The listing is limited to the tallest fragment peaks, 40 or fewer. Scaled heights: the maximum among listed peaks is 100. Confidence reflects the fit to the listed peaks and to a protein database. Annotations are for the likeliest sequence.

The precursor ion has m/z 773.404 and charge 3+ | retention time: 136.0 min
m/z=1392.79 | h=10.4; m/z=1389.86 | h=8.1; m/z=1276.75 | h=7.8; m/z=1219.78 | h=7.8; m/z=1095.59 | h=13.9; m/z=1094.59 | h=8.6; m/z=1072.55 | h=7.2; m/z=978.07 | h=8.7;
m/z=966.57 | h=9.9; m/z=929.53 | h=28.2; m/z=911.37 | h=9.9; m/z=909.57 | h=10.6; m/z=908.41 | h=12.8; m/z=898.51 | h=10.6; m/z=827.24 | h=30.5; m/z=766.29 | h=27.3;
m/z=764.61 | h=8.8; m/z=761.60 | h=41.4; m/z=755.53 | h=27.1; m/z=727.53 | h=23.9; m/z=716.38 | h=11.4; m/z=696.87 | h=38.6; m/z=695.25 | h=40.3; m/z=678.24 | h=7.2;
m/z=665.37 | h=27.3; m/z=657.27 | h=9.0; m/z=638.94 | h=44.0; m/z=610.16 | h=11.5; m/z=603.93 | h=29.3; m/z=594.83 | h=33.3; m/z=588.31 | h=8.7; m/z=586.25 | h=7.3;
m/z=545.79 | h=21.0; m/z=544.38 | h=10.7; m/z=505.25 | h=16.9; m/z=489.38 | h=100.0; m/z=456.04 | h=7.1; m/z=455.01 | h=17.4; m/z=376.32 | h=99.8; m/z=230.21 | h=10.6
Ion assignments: y1 = 376.32 | y2 = 505.25 | y3 = 665.37 | y4 = 766.29 | y5 = 929.53 | b6^2 = 489.38 | b7^2 = 545.79 | b8 = 1219.78 | b8^2 = 610.16 | b9 = 1276.75 | b9^2 = 638.94 | b10 = 1389.86 | b10^2 = 695.25 | b12^2 = 827.24 | y5-H2O = 911.37 | b7-H2O = 1072.55 | b13-H2O^2 = 898.51
Leading candidate: [TMT6plex]-FTEQELLEGIYTC[Carbamidomethyl]EK[TMT6plex]
Posterior probability: 0.99
Modifications: a TMT 6/10/11-plex tag on the N-terminus, carbamidomethylation on C13 and a TMT 6/10/11-plex tag on K15; Bond coverage: 9 of 14; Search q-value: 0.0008; Neutral mass: 2317.190 Da

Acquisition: Organism(s): Paratrimastix pyriformis. Sample details: material: cells; tmt channels: differential centrifugation subcellular fractions (LOPIT). Enzyme: trypsin. Precursors were fragmented using CID; instrument: Orbitrap Fusion. MS2 resolution: low (0.5 m/z tolerance).